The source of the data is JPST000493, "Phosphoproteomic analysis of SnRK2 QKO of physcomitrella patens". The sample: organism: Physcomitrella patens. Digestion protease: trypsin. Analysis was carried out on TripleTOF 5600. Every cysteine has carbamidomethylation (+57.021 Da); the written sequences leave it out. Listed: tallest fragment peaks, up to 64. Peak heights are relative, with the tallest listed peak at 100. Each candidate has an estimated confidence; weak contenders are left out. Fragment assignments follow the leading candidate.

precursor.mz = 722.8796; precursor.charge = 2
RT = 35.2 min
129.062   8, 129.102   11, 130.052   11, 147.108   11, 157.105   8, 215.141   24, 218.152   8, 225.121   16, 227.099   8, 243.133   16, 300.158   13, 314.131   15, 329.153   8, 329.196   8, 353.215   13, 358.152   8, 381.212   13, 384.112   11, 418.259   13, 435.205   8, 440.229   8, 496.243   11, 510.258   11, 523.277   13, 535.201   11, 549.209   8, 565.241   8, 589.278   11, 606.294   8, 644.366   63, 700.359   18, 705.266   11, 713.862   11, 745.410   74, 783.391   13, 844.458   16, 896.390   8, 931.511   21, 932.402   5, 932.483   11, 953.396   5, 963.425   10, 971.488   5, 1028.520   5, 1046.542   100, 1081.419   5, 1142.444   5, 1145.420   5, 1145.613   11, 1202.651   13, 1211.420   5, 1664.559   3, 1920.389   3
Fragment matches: 129.10 [y1-H2O]; 215.14 [a2]; 218.15 [y2]; 225.12 [b2-H2O]; 243.13 [b2]; 300.16 [b3]; 381.21 [b4-H2O]; 418.26 [y4]; 496.24 [b5-H2O]; 644.37 [y6]; 700.36 [b7]; 713.86 [precursor-H2O^2+]; 745.41 [y7]; 783.39 [b8-H2O]; 931.51 [y9]; 1028.52 [y10-H2O]; 1046.54 [y10]; 1145.61 [y11]; 1202.65 [y12]
Likeliest peptide: ELGVDSVTPESLAK
Match confidence: 99%
Modifications: none | Calculated monoisotopic mass: 1443.7457 Da | Precursor error: -0.7 ppm | Share of listed intensity explained: 61% | Bonds covered: 8 of 13 | Residues whose order the peaks leave open: E1-L2, S6-V7, P9-E10, S11-L12, A13-K14